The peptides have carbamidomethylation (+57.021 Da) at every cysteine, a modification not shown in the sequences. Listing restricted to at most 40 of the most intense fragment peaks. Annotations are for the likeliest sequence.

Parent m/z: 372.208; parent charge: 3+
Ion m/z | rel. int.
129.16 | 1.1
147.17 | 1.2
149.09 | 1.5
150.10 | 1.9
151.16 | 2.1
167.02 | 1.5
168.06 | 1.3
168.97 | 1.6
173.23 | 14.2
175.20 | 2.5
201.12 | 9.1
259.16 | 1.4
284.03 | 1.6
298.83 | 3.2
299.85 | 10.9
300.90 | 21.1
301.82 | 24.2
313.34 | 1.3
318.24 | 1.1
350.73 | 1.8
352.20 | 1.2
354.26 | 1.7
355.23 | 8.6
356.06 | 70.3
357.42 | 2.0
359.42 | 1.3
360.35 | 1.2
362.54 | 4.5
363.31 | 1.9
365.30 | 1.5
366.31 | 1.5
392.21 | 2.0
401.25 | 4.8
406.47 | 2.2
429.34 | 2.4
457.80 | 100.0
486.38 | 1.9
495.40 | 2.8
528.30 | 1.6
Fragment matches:
429.34	y(4)
401.25	y(7)++ +EKD
457.80	y(8)++ +I
201.12	b(2) +SI
173.23	a(2)
Best candidate: SIIEKDPNAK
Probability correct: 98%
Modifications: none
Chemical formula: C48H83N13O17
Backbone bonds with an ion: 3 of 9
Order not fixed by the main ion series: S1-I2, E4-D6, P7-K10

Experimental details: Sample from Arabidopsis thaliana. The sample: material: recombinant phototropin2 protein. Digestion was done with trypsin. Spectra were recorded on LTQ Orbitrap using CID fragmentation. Fragments were measured at unit resolution, so match them within 0.5 m/z.